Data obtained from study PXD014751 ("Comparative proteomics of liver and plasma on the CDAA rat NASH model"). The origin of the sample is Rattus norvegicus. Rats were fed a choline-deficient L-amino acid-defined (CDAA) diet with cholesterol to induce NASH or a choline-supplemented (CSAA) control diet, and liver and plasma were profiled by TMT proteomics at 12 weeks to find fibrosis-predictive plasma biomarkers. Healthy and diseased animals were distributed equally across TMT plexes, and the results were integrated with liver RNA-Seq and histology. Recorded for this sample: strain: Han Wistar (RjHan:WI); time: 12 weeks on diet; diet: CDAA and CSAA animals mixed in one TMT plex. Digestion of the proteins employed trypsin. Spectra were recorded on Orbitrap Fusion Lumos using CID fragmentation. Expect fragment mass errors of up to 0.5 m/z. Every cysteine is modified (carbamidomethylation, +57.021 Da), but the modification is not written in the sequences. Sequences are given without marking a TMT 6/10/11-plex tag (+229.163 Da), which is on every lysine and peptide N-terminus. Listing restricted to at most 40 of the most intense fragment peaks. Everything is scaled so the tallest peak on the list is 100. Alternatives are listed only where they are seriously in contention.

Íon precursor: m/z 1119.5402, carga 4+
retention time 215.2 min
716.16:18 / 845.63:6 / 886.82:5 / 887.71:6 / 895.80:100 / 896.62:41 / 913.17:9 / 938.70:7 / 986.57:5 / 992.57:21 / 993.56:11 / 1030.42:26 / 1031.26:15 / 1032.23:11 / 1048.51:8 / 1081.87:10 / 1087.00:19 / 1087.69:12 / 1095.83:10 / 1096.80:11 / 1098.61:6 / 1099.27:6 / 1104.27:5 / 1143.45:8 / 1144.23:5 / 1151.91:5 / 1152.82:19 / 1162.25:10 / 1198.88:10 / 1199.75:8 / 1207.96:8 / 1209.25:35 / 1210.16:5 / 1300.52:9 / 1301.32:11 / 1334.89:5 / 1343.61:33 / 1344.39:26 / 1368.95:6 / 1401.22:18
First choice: SNTGGQAFPQCVFDHWQILPGDPFDNSSRPSQVVAETR isolated at M+1
Estimated probability: 45%
Alternatives: SNTGGQAFPQCVFDHWQILPGDPFDN[Deamidated]SSRPSQVVAETR (prob. 35%); none of these (prob. 20%)
Marked peaks, taking the likeliest candidate: {"716.16": "y13 2+", "845.63": "b7", "895.80": "y16 2+", "913.17": "y24 3+", "938.70": "b15 2+", "986.57": "y9", "992.57": "b8", "993.56": "b8 M+1", "1030.42": "y19 2+", "1095.83": "b17 2+", "1300.52": "y23 2+", "1343.61": "b22 2+", "1368.95": "y24 2+"}